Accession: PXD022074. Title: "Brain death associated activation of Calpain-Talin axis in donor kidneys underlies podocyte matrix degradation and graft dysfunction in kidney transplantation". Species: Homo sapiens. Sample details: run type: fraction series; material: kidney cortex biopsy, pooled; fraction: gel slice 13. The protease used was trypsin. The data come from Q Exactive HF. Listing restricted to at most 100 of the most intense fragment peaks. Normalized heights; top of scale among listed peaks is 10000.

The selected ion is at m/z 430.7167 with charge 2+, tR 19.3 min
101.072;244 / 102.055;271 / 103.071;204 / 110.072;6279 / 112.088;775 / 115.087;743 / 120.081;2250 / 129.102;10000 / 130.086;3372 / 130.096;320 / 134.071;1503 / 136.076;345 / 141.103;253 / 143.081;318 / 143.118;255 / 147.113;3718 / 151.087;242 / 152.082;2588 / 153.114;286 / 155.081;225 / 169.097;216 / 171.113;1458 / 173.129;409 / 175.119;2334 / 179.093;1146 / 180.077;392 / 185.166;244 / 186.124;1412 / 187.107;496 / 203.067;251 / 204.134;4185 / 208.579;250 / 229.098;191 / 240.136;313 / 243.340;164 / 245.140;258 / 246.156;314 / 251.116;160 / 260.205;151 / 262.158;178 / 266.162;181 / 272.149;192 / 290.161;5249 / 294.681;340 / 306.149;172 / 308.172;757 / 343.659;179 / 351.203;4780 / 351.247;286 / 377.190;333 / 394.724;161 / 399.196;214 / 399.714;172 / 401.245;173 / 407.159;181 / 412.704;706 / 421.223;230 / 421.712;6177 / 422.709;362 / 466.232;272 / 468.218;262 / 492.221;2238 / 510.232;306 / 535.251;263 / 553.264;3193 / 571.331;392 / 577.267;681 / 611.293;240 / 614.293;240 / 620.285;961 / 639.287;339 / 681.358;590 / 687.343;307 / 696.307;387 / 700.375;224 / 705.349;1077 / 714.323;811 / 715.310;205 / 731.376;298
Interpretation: [Acetyl]-HKSDFGK (fairly confident)
Mods: acetylation on the N-terminus
Formula: C38H57N11O12
Precursor mass error: +0.0 ppm
Explained intensity: 73%
Cleavages seen: 6 of 6
From protein: Calreticulin (CALR, P27797)
Protein's organism: Homo sapiens
Neutral mass: 859.419 Da
Order taken from the database: none
What each peak is: {"y1+": 147.113, "y2+": 204.134, "y3+": 351.203, "y4+": 466.232, "y5+": 553.264, "y6+": 681.358, "b1+": 180.077, "b2+": 308.172, "b4+": 510.232, "b6+": 714.323, "y1-H2O+": 129.102, "y1-NH3+": 130.086, "y2-H2O+": 186.124, "y2-NH3+": 187.107, "y5-H2O+": 535.251, "b2-H2O+": 290.161, "b3-H2O+": 377.190, "b4-H2O+": 492.221, "b5-H2O+": 639.287, "b6-H2O+": 696.307, "a1+": 152.082, "p-H2O++": 421.712, "SD internal": 203.067, "SDFG internal": 407.159, "immonium H": 110.072, "immonium F": 120.081}